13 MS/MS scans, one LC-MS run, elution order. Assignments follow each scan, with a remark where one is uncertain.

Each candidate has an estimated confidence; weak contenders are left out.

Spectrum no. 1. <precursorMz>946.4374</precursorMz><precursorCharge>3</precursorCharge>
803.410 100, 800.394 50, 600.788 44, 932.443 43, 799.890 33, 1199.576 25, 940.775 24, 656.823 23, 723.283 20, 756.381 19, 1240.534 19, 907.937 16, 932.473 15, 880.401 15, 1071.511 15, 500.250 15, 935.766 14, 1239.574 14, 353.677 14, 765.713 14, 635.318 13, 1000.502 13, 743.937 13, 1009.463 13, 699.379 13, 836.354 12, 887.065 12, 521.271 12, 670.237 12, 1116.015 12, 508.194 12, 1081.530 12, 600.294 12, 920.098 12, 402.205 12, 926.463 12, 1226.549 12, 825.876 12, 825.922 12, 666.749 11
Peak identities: none
Suggested sequence: none found

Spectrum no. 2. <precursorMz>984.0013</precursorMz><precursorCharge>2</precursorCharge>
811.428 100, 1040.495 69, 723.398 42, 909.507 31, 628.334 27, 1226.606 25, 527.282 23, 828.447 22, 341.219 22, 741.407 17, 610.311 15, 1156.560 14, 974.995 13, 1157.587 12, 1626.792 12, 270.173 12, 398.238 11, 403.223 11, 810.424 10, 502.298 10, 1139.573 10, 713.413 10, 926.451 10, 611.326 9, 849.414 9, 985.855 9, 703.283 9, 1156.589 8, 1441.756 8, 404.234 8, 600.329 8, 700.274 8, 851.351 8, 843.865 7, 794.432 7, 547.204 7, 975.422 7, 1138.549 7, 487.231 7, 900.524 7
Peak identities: 403.223 = y3 +LDR; 502.298 = y4 +V; 811.428 = y7 +PPD; 926.451 = y8 +D; 1040.495 = y9 +N; 1139.573 = y10 +V; 1226.606 = y11 +S; 1626.792 = y15; 849.414 = y16++ +A; 341.219 = b3 +[Carbamidomethyl]-VLA; 398.238 = b4 +G; 527.282 = b5 +E; 628.334 = b6 +T; 741.407 = b7 +L; 828.447 = b8 +S; 1156.589 = b11 +VND; 610.311 = b6-H2O; 723.398 = b7-H2O; 810.424 = b8-H2O; 909.507 = b9-H2O; 713.413 = a7; 974.995 = precursor-H2O++
Suggested sequence: [Carbamidomethyl]-VLAGETLSVNDPPDVLDR
Match probability: 0.75

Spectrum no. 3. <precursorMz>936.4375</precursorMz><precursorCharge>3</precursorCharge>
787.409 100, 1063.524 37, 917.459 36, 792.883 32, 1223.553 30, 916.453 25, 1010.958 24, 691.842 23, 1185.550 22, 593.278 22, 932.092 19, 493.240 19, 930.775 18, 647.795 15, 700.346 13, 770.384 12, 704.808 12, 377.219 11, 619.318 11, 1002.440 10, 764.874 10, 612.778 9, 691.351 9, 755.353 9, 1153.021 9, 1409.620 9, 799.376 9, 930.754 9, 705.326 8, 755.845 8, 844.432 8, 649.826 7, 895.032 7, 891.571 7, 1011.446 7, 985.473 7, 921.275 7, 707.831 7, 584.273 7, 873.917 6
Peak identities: 377.219 = y3 +MVK; 619.318 = y5 +NQ; 787.409 = y7 +PA; 916.453 = y8 +E; 1063.524 = y9 +F; 1223.553 = y10 +C[Carbamidomethyl]; 647.795 = y11++ +A; 704.808 = y12++ +N; 755.353 = y13++ +T; 799.376 = b6; 985.473 = b8 +SV; 493.240 = b8++; 1185.550 = b10 +AE; 593.278 = b10++; 649.826 = b11++ +I; 700.346 = b12++ +T; 792.883 = b14++ +NA; 1010.958 = b17++ +C[Carbamidomethyl]FE; 770.384 = y7-NH3; 584.273 = b10-H2O++; 691.351 = b12-H2O++; 691.842 = b12-NH3++; 1002.440 = b17-NH3++; 930.775 = precursor-NH3+++
Suggested sequence: AYH[Carbamidomethyl]EQLSVAEITNAC[Carbamidomethyl]FEPANQMVK
Match probability: 0.40
Also possible: [Carbamidomethyl]-AYHEQLSVAEITNAC[Carbamidomethyl]FEPANQMVK (0.10); AYHE[Carbamidomethyl]QLSVAEITNAC[Carbamidomethyl]FEPANQMVK (0.05)

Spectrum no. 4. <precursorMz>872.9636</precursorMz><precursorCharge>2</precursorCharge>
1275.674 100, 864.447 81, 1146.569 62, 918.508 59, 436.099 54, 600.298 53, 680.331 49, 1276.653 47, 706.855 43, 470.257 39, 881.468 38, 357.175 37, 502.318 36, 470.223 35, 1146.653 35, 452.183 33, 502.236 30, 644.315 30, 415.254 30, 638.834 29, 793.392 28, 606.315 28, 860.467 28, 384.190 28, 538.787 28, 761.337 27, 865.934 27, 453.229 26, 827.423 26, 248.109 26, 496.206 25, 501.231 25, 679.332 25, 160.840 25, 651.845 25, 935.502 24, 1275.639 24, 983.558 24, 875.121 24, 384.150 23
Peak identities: 680.331 = y5; 864.447 = y7 +IA; 935.502 = y8 +A; 1275.674 = y12; 470.257 = b4; 881.468 = b9; 453.229 = b4-NH3; 793.392 = b8-NH3; 357.175 = internal-INE
Suggested sequence: IINEPTAAAIAYGLD[Carbamidomethyl]R
Match probability: 0.35

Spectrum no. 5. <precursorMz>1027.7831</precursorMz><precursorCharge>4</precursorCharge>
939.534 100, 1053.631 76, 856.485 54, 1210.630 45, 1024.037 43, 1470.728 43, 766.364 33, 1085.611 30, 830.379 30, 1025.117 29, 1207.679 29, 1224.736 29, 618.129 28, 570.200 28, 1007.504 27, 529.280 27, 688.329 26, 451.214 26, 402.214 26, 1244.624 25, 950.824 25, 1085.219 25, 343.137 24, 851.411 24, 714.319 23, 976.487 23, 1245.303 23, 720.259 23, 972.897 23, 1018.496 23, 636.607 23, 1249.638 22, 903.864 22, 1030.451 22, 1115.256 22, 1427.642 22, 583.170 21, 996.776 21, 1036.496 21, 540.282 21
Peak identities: none
Suggested sequence: no reliable match

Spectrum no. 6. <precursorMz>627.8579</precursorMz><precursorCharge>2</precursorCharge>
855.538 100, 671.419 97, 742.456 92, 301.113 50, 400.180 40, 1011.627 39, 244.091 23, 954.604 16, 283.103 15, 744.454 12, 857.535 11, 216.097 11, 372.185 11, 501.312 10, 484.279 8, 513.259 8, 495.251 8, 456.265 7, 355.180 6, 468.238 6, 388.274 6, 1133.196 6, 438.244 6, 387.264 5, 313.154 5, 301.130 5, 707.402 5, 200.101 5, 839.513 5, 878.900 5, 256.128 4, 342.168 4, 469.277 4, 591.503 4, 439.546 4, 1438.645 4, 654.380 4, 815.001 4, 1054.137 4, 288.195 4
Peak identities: 501.312 = y4; 671.419 = y6 +GL; 742.456 = y7 +A; 855.538 = y8 +I; 954.604 = y9 +V; 1011.627 = y10 +G; 244.091 = b2 +[Carbamidomethyl]-DA; 301.113 = b3 +G; 400.180 = b4 +V; 513.259 = b5 +I; 484.279 = y4-NH3; 283.103 = b3-H2O; 495.251 = b5-H2O; 216.097 = a2; 372.185 = a4
Suggested sequence: [Carbamidomethyl]-DAGVIAGLNVLR
Match probability: 0.65

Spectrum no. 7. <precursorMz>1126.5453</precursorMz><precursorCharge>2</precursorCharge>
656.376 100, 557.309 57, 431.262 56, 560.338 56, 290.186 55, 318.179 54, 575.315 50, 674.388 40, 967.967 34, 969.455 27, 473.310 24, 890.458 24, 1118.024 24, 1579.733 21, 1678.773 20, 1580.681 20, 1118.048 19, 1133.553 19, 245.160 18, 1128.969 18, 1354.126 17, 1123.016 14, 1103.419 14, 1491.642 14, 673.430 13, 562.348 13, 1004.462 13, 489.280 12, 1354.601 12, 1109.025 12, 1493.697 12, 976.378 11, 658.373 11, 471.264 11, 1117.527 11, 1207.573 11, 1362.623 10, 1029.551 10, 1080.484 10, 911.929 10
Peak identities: 473.310 = y4; 560.338 = y5 +S; 673.430 = y6 +I; 1133.553 = y10; 1362.623 = y12 +DN; 967.967 = y18++; 318.179 = b2 +[Carbamidomethyl]-FI; 431.262 = b3 +I; 575.315 = b5 +GS; 674.388 = b6 +V; 890.458 = b8 +SE; 557.309 = b5-H2O; 656.376 = b6-H2O; 290.186 = a2; 1117.527 = precursor-H2O++; 1118.048 = precursor-NH3++; 1118.024 = precursor-H2O++ isotope
Suggested sequence: [Carbamidomethyl]-FIIGSVSEDNSEDEISNLVK
Match probability: 0.40

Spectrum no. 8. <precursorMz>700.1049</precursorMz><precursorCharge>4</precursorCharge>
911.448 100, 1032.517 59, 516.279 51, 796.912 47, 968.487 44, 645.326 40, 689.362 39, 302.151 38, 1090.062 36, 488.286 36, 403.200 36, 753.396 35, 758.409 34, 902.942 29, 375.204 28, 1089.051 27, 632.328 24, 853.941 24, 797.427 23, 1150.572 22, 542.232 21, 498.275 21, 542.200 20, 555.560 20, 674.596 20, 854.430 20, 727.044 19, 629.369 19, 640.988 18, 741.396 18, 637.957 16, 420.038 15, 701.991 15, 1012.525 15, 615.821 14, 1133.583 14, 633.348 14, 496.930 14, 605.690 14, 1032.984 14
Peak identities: 741.396 = y12++; 403.200 = b4; 516.279 = b5 +L; 629.369 = b6 +L; 758.409 = b7 +E; 796.912 = y13-H2O++; 498.275 = b5-H2O; 1090.062 = b19-H2O++; 375.204 = a4; 488.286 = a5; 302.151 = internal-GML
Suggested sequence: ITGMLLEIDNSELLHM[Carbamidomethyl]LESPESLR
Match probability: 0.15
Also possible: ITGMLLEIDNSELLH[Carbamidomethyl]MLESPESLR (0.10)

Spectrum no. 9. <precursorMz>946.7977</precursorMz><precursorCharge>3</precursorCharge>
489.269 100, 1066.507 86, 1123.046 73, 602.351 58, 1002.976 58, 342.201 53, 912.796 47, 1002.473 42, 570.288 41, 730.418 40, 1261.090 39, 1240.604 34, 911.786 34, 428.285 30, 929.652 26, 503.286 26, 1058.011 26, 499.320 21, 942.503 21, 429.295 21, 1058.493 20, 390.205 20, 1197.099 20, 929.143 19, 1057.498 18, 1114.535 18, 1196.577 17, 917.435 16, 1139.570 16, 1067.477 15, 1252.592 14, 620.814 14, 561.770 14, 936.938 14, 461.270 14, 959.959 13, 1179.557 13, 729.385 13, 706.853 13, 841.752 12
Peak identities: 428.285 = y4; 499.320 = y5 +A; 342.201 = b3 +IVE; 489.269 = b4 +F; 602.351 = b5 +L; 1139.570 = y12-H2O; 570.288 = y12-H2O++; 1002.473 = y19-H2O++; 461.270 = a4; 1002.976 = y19-H2O++ isotope
Suggested sequence: IVEFLQSFDEITAM[Carbamidomethyl]TGDGVNDAPALK
Match probability: 0.20
Also possible: IVEFLQSFDEITAMTGD[Carbamidomethyl]GVNDAPALK (0.05); IVEFLQSFDEITAMTGDGVND[Carbamidomethyl]APALK (0.05)

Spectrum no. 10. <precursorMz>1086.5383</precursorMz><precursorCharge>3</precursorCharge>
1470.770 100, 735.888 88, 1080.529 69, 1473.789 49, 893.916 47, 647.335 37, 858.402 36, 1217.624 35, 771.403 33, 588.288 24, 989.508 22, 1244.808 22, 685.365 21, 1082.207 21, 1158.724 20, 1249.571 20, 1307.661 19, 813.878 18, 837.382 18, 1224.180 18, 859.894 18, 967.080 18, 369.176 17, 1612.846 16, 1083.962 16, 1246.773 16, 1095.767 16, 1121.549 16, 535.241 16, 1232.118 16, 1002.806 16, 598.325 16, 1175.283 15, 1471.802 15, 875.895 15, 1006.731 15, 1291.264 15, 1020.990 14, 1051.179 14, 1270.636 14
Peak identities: 647.335 = y5; 989.508 = y8 +TQL; 1217.624 = y10 +DL; 1470.770 = y13 +PGV; 735.888 = y13++; 771.403 = y14++ +A; 1612.846 = y15 +A; 598.325 = b5; 685.365 = b6 +S; 1270.636 = b12; 858.402 = b16++; 893.916 = b17++ +A; 813.878 = b15-H2O++; 1080.529 = precursor-NH3+++; 369.176 = internal-PGVD
Suggested sequence: DLRNVSTGDVNVEMNAAPGVDLTQLLNNMR picked at isotope +1
Match probability: 0.90

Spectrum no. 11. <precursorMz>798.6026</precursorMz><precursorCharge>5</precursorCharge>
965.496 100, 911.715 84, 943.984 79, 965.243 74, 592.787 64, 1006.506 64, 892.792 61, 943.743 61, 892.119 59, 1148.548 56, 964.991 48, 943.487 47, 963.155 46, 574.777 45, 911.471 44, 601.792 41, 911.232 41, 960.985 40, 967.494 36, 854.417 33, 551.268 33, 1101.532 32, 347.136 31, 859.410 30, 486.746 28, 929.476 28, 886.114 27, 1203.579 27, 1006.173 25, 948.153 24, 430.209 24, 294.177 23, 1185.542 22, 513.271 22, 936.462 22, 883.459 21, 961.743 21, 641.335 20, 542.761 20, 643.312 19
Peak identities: 294.177 = y2 +FK; 936.462 = y8; 1148.548 = y10 +PD; 574.777 = y10++; 643.312 = y11++ +H; 854.417 = y22+++; 892.119 = y23+++ +I; 1006.506 = y26+++ +ETI; 347.136 = b3 +MSQ; 859.410 = b7; 430.209 = b7++; 486.746 = b8++ +I; 1101.532 = b9 +E; 551.268 = b9++; 601.792 = b10++ +T; 964.991 = b16++; 1203.579 = b20++; 542.761 = b9-NH3++; 1185.542 = b10-NH3; 592.787 = b10-H2O++; 965.496 = b16++ isotope
Suggested sequence: MSQLERNIETIIN[Deamidated]TFHQYSVKLGHPDTLNQGEFK
Match probability: 0.50
Also possible: MSQLERNIETIINTFHQYSVKLGHPDTLNQGEFK picked at isotope +1 (0.20); MSQLERNIETIINTFHQ[Deamidated]YSVKLGHPDTLNQGEFK (0.10)

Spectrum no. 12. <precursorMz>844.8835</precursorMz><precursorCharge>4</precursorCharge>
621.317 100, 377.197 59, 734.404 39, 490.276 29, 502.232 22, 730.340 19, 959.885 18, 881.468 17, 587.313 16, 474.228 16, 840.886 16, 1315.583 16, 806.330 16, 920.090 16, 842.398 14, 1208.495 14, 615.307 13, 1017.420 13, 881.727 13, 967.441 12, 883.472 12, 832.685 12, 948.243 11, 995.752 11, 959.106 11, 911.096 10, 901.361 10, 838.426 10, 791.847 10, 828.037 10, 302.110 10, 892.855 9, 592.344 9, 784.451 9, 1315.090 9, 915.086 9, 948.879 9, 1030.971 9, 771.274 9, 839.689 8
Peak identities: 377.197 = y3 +MAR; 490.276 = y4 +L; 621.317 = y5 +M; 734.404 = y6 +I; 881.468 = y7 +F; 842.398 = y21+++; 592.344 = b5; 967.441 = b8 +MED; 881.727 = b22+++
Suggested sequence: VIEHIMEDLDTNADKQLSFEEFIMLMAR, carrying a calcium ion in place of two protons (+37.947 Da) at an undetermined site
Match probability: 0.40

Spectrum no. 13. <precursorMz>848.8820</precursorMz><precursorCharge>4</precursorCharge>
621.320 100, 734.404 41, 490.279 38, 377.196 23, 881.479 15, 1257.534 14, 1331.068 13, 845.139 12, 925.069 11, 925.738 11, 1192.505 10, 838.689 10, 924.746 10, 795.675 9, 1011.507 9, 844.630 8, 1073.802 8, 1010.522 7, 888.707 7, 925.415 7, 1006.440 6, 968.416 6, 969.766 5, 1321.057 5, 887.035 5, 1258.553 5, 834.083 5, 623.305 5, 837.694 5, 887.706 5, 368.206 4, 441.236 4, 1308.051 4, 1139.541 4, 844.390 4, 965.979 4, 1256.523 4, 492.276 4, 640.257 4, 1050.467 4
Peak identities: 377.196 = y3 +MAR; 490.279 = y4 +L; 621.320 = y5 +M; 734.404 = y6 +I; 881.479 = y7 +F; 441.236 = y7++; 1010.522 = y8 +E; 1139.541 = y9 +E; 1256.523 = b21++; 924.746 = b23+++ +FI; 968.416 = b24+++ +M; 1321.057 = b22-H2O++; 844.390 = precursor-H2O++++; 844.630 = precursor-NH3++++
Suggested sequence: VIEHIM[Oxidation]EDLDTNADKQLSFEEFIMLMAR and a calcium ion in place of two protons (+37.947 Da), position not fixed by the fragments
Match probability: 0.40

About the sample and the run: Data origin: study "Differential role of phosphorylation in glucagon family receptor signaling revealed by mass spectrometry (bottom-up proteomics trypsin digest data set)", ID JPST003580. The sample comes from Homo sapiens. The study asks which C-terminal tail residues of glucagon-family class B1 GPCRs (GCGR, GIPR, GLP-1R) become phosphorylated after agonist stimulation. In this bottom-up dataset, HEK293-derived cells transiently expressing FLAG-tagged GCGR or GIPR were stimulated for 10 min with 1 µM native peptide agonist or DMSO vehicle. In a further GCGR experiment, cells were treated with a biotinylated agonist or antagonist and the receptor was enriched on streptavidin. Receptors were immunoprecipitated or enriched and digested with trypsin for phosphopeptide quantification. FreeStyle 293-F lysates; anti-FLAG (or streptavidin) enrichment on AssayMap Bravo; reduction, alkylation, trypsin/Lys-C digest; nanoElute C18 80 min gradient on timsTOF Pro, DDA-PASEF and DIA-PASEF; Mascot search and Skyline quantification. Sample details: strain: FreeStyle 293-F; material: cells; treatment: glucagon (1-29); dose: 1 µM; time: 10 min. The peptides result from digestion with trypsin.